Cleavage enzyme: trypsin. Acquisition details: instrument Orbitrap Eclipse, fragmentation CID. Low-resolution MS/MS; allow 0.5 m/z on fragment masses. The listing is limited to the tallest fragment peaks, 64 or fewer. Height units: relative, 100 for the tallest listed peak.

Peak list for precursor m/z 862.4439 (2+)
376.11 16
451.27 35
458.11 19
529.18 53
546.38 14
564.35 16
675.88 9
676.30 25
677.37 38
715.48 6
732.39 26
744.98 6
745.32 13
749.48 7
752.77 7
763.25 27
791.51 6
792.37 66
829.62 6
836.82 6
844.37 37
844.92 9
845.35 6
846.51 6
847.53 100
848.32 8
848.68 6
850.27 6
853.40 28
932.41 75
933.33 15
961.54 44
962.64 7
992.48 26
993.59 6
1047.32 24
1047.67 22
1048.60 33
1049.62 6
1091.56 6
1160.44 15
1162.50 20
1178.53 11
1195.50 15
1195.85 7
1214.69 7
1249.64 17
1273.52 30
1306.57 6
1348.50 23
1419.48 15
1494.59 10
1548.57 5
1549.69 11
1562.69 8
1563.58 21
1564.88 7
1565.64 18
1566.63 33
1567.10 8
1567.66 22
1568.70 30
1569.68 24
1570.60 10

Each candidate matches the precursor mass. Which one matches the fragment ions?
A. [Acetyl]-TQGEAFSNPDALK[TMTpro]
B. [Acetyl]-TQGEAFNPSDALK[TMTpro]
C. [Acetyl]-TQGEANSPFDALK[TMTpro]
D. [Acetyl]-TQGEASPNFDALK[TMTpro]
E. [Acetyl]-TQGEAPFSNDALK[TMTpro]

A
How many b and y ions does each candidate match? 12 for A, 9 for B, 7 for C, 7 for D and 7 for E.

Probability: 98%
Labelled peaks: y1 +K[TMTpro] 451.27 | y2 +L 564.35 | y5 +PDA 847.53 | y6 +N 961.54 | y7 +S 1048.60 | y8 +F 1195.50 | b4 458.11 | b5 +A 529.18 | b6 +F 676.30 | b7 +S 763.25 | b11 1160.44 | b12 +L 1273.52 | y2-H2O 546.38 | y4-H2O 732.39 | y5-H2O 829.62 | y8-NH3 1178.53 | y9-NH3 1249.64 | y12-H2O 1562.69 | b7-H2O 745.32 | prec-H2O++ 853.40 | y6 13C 962.64 | y7 13C 1049.62